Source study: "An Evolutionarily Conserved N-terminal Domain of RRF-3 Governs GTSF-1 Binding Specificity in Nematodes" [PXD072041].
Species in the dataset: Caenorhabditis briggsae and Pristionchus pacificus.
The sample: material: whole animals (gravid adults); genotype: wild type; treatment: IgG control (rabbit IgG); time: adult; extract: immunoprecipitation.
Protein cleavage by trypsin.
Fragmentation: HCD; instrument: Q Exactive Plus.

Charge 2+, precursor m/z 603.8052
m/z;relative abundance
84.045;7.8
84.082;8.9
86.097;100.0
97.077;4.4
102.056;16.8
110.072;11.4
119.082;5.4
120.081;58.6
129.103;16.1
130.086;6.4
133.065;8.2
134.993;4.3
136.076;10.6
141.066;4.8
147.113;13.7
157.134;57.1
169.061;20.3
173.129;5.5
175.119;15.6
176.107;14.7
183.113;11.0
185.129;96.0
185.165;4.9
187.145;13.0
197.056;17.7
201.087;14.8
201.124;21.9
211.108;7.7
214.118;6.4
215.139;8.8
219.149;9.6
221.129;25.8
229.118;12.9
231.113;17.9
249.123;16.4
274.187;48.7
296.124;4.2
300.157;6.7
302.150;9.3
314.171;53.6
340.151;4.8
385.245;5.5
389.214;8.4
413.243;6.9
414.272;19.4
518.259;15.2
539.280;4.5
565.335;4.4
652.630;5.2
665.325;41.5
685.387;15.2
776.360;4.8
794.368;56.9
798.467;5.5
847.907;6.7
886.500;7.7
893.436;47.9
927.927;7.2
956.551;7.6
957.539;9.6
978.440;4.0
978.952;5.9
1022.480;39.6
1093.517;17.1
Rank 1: LAEVEFEDVR (prob. 0.99)
Mods: none
Formula: C53H83N13O19
Precursor error: +2.5 ppm
Matched intensity: 66%
Cleavages seen: 9 of 9
Protein match: Glutathione S-transferase (WBGene00099367, A0A2A6B6X0)
Observed mass: 1205.596 Da
Stretches of unproven order: none
Ion assignments: 84.045 [Imm-E-H2O], 86.097 [Imm-L/I], 102.056 [Imm-E], 120.081 [Imm-F], 157.134 [a2], 175.119 [y1], 185.129 [b2], 201.087 [internal AE], 201.124 [internal EV-CO], 211.108 [internal EV-H2O], 229.118 [internal EV], 274.187 [y2], 300.157 [internal AEV], 314.171 [b3], 385.245 [a4], 389.214 [y3], 413.243 [b4], 518.259 [y4], 665.325 [y5], 776.360 [y6-H2O], 794.368 [y6], 893.436 [y7], 1022.480 [y8], 1093.517 [y9]